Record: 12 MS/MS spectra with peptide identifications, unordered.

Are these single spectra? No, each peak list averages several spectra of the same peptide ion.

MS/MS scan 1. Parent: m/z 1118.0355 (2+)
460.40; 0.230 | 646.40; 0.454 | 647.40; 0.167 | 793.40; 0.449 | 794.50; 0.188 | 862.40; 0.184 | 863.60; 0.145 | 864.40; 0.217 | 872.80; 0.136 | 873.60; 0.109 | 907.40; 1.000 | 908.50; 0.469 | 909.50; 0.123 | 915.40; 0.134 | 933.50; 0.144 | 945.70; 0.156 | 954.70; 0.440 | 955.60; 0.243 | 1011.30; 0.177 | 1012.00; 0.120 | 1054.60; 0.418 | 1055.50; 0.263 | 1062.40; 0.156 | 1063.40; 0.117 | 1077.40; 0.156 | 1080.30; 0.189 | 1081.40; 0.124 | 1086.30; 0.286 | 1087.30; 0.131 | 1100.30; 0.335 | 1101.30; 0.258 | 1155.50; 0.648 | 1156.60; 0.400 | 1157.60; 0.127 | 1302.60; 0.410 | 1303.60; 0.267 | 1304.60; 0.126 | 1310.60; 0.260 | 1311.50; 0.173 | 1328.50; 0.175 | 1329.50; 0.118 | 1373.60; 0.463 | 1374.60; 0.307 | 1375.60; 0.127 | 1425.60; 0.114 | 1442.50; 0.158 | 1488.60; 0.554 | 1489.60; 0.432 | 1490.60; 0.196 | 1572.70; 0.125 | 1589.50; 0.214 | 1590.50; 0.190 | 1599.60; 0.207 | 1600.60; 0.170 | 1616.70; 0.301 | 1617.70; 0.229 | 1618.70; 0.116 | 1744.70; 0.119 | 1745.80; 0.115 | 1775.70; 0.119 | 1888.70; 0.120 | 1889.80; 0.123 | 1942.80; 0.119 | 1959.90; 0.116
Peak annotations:
460.40	y4
646.40	y6
793.40	y7
907.40	y8
1054.60	y9
1155.50	y10
1302.60	y11
1373.60	y12
1488.60	y13
1616.70	y14
1744.70	y15
872.80	y15(2+)
954.70	y16(2+)
862.40	b7
933.50	b8
1328.50	b11
1442.50	b12
1775.70	b15
1959.90	b17
1599.60	y14-NH3
915.40	b8-H2O
1062.40	b9-H2O
1310.60	b11-H2O
1425.60	b12-NH3
1572.70	b13-NH3
1942.80	b17-NH3
647.40	y6 13C
794.50	y7 13C
908.50	y8 13C
1055.50	y9 13C
1063.40	b9-H2O 13C
1156.60	y10 13C
1303.60	y11 13C
1311.50	b11-H2O 13C
1329.50	b11 13C
1374.60	y12 13C
1489.60	y13 13C
1600.60	y14-NH3 13C
1617.70	y14 13C
1745.80	y15 13C
Candidate peptides:
* LTIYQQDAM[+15.9949]TFNFGELAEK | 0.99

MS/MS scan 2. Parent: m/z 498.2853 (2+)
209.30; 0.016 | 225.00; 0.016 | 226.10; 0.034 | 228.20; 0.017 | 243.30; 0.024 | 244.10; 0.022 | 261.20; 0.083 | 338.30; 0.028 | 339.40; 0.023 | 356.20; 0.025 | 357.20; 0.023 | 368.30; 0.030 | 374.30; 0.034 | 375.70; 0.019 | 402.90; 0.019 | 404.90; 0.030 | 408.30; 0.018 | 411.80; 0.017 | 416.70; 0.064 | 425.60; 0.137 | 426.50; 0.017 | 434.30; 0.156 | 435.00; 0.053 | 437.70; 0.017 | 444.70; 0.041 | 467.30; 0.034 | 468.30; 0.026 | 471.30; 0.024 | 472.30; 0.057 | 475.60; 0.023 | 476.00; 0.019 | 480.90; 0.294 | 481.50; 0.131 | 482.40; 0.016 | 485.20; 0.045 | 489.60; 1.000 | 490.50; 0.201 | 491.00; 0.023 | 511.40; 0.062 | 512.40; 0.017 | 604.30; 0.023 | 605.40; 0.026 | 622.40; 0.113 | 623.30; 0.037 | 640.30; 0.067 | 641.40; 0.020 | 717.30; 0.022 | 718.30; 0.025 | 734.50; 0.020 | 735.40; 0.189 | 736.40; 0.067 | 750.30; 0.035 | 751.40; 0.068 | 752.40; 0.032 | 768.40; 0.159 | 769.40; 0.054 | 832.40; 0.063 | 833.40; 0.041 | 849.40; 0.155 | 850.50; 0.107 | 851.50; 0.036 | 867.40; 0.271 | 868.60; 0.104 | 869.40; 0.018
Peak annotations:
261.20	y2
374.30	y3
511.40	y4
640.30	y5
768.40	y6
867.40	y7
434.30	y7(2+)
485.20	b4
622.40	b5
735.40	b6
849.40	b7
750.30	y6-H2O
751.40	y6-NH3
338.30	b3-H2O
467.30	b4-H2O
604.30	b5-H2O
605.40	b5-NH3
717.30	b6-H2O
718.30	b6-NH3
832.40	b7-NH3
489.60	precursor-H2O(2+)
512.40	y4 13C
641.40	y5 13C
736.40	b6 13C
752.40	y6-NH3 13C
769.40	y6 13C
833.40	b7-NH3 13C
850.50	b7 13C
868.60	y7 13C
Candidate peptides:
* KVQEHLNK | 0.99

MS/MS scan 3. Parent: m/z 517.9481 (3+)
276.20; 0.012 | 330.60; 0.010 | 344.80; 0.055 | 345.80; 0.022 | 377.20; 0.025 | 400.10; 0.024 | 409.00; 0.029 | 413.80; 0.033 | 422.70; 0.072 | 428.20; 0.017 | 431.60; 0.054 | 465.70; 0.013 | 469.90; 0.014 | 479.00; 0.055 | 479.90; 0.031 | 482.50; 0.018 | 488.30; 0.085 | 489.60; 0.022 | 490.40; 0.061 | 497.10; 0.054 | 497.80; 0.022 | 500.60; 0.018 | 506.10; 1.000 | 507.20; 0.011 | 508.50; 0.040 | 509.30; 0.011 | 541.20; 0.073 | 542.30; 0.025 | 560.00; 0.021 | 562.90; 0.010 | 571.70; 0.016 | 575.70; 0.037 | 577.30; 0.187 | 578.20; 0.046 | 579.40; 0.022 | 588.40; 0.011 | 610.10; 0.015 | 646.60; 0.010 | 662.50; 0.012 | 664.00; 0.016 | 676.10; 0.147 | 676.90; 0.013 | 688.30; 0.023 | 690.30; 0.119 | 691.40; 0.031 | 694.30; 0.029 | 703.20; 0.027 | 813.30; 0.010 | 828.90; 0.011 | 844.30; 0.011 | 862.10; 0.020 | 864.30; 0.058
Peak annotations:
377.20	y3
490.40	y4
577.30	y5
690.30	y6
864.30	y8
506.10	y9(2+)
541.20	b5
688.30	b6
488.30	b9(2+)
542.30	b5 13C
578.20	y5 13C
691.40	y6 13C
Candidate peptides:
* KIDAIM[+15.9949]SSLSITEK | 0.99

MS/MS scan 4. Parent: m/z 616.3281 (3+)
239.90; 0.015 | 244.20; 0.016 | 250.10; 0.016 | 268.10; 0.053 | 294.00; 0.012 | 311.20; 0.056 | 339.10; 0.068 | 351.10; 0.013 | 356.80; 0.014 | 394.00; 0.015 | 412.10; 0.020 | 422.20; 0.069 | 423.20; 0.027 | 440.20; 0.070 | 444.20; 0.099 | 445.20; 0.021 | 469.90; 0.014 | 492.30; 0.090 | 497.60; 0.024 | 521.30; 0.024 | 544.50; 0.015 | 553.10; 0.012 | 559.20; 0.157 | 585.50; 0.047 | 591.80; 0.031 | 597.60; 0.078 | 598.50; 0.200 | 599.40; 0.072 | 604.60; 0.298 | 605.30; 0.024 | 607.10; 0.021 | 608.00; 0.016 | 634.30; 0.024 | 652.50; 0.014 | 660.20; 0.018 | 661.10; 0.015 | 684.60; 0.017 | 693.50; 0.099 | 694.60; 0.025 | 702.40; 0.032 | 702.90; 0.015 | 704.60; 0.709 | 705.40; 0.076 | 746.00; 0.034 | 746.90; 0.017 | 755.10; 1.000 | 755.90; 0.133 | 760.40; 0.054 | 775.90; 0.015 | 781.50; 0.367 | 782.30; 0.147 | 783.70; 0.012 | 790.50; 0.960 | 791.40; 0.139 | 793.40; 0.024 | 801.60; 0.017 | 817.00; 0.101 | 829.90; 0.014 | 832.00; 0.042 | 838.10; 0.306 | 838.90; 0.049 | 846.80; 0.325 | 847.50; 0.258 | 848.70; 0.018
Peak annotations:
444.20	y4
559.20	y5
598.50	y10(2+)
704.60	y12(2+)
755.10	y13(2+)
790.50	y14(2+)
846.80	y15(2+)
268.10	b3
339.10	b4
440.20	b5
702.40	b13(2+)
781.50	y14-H2O(2+)
838.10	y15-H2O(2+)
422.20	b5-H2O
634.30	b7-H2O
693.50	b13-H2O(2+)
492.30	y8(2+) or b10-H2O(2+)
423.20	b5-H2O 13C
445.20	y4 13C
Candidate peptides:
* GPLATPDVLHWTDSLPK | 0.99

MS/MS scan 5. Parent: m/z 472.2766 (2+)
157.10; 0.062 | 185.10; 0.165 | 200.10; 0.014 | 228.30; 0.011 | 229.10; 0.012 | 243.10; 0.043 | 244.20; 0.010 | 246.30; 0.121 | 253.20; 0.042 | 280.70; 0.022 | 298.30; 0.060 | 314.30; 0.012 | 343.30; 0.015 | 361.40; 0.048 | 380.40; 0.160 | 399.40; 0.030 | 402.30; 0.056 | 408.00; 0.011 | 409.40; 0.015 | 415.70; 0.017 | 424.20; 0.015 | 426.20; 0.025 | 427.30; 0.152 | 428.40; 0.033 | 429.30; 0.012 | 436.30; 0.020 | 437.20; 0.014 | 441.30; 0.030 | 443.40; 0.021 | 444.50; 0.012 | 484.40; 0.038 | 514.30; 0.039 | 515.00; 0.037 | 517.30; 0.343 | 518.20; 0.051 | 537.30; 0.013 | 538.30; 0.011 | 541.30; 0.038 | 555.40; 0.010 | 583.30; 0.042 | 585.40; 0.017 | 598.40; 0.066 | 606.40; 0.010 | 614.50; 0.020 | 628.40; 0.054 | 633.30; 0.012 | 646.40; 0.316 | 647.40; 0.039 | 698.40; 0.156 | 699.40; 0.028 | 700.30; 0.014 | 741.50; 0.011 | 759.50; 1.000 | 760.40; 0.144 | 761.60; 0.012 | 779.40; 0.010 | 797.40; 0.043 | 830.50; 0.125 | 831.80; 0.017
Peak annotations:
246.30	y2
517.30	y5
646.40	y6
759.50	y7
380.40	y7(2+)
830.50	y8
185.10	b2
298.30	b3
427.30	b4
484.40	b5
583.30	b6
698.40	b7
797.40	b8
628.40	y6-H2O
157.10	a2
428.40	b4 13C
518.20	y5 13C
647.40	y6 13C
699.40	b7 13C
760.40	y7 13C
Candidate peptides:
* LALEGVDVK | 0.99

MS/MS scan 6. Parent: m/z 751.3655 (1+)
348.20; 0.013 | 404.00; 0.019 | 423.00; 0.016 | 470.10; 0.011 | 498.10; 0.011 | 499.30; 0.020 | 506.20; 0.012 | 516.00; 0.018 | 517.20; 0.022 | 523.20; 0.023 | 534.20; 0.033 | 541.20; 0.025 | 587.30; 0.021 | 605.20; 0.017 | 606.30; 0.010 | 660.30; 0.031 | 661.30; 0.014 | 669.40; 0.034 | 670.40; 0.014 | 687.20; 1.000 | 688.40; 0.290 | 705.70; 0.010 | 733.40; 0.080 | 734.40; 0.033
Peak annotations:
517.20	y5
534.20	b5
Candidate peptides:
* M[+15.9949]SIGEAK | 0.90

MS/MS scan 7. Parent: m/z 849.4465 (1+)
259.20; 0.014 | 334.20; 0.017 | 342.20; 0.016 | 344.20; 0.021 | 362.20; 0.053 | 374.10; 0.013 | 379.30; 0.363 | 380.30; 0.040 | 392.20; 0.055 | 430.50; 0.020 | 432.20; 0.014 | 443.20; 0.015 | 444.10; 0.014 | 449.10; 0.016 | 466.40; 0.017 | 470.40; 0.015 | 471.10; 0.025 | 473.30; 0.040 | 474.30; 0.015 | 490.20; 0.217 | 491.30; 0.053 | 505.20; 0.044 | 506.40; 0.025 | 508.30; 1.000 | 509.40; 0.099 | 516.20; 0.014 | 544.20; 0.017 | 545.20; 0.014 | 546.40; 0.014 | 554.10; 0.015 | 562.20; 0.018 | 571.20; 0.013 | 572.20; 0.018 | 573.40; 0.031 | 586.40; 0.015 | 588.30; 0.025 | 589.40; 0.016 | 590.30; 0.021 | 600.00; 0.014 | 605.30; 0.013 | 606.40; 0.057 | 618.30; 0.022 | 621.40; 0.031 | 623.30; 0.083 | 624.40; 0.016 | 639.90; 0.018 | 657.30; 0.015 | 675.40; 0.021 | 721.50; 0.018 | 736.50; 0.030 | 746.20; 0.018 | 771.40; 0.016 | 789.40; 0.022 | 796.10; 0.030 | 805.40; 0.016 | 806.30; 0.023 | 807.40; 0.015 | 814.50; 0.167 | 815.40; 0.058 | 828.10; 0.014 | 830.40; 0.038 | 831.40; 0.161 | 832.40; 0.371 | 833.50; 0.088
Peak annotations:
379.30	y3
508.30	y4
623.30	y5
490.20	y4-H2O
831.40	precursor-H2O
832.40	precursor-NH3
380.30	y3 13C
491.30	y4-H2O 13C
509.40	y4 13C
624.40	y5 13C
Candidate peptides:
* LIDEFGR | 0.99

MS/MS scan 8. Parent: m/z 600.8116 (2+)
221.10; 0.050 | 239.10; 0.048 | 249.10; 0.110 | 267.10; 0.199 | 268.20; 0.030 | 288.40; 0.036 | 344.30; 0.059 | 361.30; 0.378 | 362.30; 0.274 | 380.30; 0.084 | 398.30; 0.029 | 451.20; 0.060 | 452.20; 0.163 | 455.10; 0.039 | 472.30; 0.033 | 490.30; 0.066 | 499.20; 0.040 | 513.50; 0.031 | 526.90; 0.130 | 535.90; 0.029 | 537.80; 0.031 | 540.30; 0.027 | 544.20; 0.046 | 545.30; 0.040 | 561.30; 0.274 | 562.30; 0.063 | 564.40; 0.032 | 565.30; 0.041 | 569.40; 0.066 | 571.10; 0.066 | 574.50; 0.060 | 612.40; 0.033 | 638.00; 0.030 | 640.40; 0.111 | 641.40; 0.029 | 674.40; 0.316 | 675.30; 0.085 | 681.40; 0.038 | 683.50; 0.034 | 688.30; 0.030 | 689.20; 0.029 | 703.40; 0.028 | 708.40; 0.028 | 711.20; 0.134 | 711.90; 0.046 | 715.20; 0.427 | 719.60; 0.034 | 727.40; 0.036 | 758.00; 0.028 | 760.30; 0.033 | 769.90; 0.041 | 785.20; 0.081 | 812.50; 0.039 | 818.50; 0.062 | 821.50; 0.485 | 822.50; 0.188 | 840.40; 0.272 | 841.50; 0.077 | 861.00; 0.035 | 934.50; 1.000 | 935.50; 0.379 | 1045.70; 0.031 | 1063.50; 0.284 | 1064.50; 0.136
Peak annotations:
361.30	y2
490.30	y3
561.30	y4
674.40	y5
821.50	y6
934.50	y7
1063.50	y8
267.10	b2
380.30	b3
640.40	b5
840.40	b7
472.30	y3-H2O
544.20	y4-NH3
249.10	b2-H2O
239.10	a2
612.40	a5
812.50	a7
562.30	y4 13C
641.40	b5 13C
675.30	y5 13C
822.50	y6 13C
841.50	b7 13C
935.50	y7 13C
1064.50	y8 13C
Candidate peptides:
* HELFIAEWR | 0.99

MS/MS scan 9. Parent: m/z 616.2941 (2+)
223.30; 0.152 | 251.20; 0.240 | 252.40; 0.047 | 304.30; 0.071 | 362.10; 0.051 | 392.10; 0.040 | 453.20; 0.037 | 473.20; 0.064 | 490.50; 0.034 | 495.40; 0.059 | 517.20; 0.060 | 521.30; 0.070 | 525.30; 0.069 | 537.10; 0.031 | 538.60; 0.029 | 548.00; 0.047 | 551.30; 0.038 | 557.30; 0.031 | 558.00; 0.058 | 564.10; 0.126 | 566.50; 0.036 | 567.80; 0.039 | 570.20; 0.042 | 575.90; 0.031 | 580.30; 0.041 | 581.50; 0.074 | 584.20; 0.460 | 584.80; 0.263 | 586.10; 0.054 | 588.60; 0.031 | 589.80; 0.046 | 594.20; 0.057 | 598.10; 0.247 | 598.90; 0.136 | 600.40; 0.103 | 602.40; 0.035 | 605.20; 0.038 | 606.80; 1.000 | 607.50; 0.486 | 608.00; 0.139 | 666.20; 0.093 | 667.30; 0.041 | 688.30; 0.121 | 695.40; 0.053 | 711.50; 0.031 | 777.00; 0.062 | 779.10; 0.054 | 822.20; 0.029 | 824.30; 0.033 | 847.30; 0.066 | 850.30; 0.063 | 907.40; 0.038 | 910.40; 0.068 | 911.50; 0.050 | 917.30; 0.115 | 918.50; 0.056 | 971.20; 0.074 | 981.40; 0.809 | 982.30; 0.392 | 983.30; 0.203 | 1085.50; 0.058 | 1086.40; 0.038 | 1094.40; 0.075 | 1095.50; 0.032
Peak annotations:
537.10	y4
666.20	y5
910.40	y7
981.40	y8
1094.40	y9
251.20	b2
453.20	b4
695.40	b6
824.30	b7
1085.50	b9
223.30	a2
606.80	precursor-H2O(2+)
911.50	y7 13C
982.30	y8 13C
1086.40	b9 13C
1095.50	y9 13C
Candidate peptides:
* HIAMLEEM[+15.9949]NK | 0.98

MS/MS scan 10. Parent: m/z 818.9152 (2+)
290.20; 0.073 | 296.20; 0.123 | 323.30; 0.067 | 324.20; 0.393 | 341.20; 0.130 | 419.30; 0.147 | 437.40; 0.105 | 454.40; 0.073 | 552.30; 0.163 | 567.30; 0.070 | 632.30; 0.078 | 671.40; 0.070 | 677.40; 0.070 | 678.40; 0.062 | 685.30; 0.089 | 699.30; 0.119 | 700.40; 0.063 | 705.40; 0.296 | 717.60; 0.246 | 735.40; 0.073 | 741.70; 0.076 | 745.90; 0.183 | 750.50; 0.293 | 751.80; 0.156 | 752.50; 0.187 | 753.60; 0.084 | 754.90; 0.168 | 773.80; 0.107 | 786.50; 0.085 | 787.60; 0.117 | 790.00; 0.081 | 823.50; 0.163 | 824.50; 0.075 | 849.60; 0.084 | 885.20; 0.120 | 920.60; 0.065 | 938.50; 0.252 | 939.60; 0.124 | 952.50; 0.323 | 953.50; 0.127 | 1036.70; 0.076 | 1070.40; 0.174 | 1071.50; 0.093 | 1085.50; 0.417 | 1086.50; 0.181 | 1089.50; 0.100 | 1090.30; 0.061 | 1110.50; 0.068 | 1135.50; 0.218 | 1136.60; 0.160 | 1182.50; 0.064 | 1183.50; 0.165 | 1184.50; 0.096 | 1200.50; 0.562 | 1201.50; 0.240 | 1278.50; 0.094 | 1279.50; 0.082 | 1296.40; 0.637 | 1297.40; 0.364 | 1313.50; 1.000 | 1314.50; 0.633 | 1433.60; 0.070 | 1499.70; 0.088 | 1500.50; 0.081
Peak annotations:
341.20	y3
454.40	y4
567.30	y5
752.50	y7
823.50	y8
938.50	y9
1085.50	y10
1200.50	y11
1313.50	y12
1499.70	y13
750.50	y13(2+)
324.20	b2
552.30	b4
699.30	b5
885.20	b7
1070.40	b9
1183.50	b10
1296.40	b11
1433.60	b12
717.60	b12(2+)
745.90	b13(2+)
323.30	y3-H2O
677.40	y6-H2O
735.40	y7-NH3
920.60	y9-H2O
1182.50	y11-H2O
419.30	b3-H2O
1278.50	b11-H2O
296.20	a2
671.40	a5
437.40	b3 or y4-NH3
700.40	b5 13C
753.60	y7 13C
824.50	y8 13C
939.60	y9 13C
1071.50	b9 13C
1086.50	y10 13C
1184.50	b10 13C
1201.50	y11 13C
1279.50	b11-H2O 13C
1297.40	b11 13C
1314.50	y12 13C
1500.50	y13 13C
Candidate peptides:
* HWIDFDAGQLIHGK | 0.99

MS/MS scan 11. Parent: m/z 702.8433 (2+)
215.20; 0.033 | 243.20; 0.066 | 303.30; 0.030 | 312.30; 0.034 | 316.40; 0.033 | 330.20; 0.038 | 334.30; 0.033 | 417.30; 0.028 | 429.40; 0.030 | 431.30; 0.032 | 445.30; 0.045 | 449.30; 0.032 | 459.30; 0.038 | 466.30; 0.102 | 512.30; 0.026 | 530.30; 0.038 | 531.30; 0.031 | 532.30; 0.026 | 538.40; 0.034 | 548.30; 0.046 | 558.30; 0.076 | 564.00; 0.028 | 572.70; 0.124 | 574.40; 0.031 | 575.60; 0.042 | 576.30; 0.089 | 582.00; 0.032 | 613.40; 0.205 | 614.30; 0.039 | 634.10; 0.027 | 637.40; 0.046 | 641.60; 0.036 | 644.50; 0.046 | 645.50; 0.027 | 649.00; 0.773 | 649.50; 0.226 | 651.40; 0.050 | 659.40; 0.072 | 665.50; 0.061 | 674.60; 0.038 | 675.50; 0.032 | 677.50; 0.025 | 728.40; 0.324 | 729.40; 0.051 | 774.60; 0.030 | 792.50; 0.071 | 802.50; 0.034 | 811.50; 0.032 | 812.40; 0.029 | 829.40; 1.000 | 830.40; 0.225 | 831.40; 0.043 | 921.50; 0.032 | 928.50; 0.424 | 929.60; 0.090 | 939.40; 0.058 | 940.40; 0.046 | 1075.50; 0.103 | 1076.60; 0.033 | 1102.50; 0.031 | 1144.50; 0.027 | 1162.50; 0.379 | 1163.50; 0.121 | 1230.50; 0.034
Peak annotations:
303.30	y2
466.30	y3
613.40	y4
728.40	y5
829.40	y6
928.50	y7
1075.50	y8
538.40	y8(2+)
1162.50	y9
243.20	b2
330.20	b3
576.30	b5
677.50	b6
792.50	b7
939.40	b8
1102.50	b9
811.50	y6-H2O
1144.50	y9-H2O
572.70	y9-H2O(2+)
312.30	b3-H2O
459.30	b4-H2O
558.30	b5-H2O
659.40	b6-H2O
921.50	b8-H2O
215.20	a2
614.30	y4 13C
729.40	y5 13C
830.40	y6 13C
929.60	y7 13C
1076.60	y8 13C
1163.50	y9 13C
Candidate peptides:
* LESFVTDFYQR | 0.99

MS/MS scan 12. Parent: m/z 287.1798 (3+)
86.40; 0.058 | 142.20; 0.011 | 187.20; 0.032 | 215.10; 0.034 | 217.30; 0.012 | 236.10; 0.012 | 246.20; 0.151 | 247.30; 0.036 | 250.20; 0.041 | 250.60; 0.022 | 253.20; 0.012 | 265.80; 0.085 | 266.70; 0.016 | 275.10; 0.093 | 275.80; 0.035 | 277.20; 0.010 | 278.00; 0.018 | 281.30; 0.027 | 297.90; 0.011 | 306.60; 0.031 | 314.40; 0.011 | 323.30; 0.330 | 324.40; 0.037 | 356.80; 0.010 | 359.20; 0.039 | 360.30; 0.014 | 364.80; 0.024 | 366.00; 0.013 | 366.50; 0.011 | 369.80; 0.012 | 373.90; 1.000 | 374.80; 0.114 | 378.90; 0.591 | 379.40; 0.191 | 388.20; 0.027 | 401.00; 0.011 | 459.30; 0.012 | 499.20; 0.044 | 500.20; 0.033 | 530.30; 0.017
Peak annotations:
275.10	y2
388.20	y3
265.80	y5(2+)
323.30	y6(2+)
373.90	y7(2+)
215.10	b2
187.20	a2
281.30	precursor-H2O(3+)
Candidate peptides:
* LTDAAIKK | 0.99

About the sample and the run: Species sampled: Escherichia coli. The experiment used CID for fragmentation. Fragment masses are of low resolution, good to about 0.5 m/z.